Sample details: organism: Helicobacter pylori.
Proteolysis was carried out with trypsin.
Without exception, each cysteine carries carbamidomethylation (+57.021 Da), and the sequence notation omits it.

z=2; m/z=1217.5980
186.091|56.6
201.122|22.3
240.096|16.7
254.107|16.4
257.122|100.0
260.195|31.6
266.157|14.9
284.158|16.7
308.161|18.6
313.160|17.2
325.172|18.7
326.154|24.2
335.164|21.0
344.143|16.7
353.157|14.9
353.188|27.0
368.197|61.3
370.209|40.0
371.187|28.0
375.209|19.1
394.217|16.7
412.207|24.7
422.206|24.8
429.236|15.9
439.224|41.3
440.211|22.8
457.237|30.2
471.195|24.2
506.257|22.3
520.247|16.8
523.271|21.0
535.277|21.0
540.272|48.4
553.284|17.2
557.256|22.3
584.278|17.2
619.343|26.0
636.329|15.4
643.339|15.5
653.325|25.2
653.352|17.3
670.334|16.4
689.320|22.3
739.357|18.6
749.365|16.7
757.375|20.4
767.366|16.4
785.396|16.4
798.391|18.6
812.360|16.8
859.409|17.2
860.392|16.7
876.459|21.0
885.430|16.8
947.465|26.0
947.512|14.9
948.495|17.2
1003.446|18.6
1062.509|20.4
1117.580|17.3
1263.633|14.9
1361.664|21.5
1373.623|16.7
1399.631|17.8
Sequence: NAALSLTMSPSVSLDAQELMDIK
Probability: 90%
Precursor mass error: -13.0 ppm | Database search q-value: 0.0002 | Protein: Large ribosomal subunit protein uL1 (rplA, P56029) | Organism: Helicobacter pylori | Observed mass: 2433.181 Da | Order not fixed by the main ion series: N1-A3, L6-S11, V12-L14, Q17-E18, M20-D21, I22-K23
Ion assignments: b3-17 = 240.096 | b3 = 257.122 | y2 = 260.195 | internal-PSV = 284.158 | b4 = 370.209 | internal-QEL = 371.187 | b5-18 = 439.224 | b5-17 = 440.211 | b5 = 457.237 | y4 = 506.257 | b6-17 = 553.284 | y5 = 619.343 | b7-18 = 653.352 | b8-17 = 785.396 | y7-17 = 859.409 | y7 = 876.459 | y8 = 947.465 | y9 = 1062.509 | y12 = 1361.664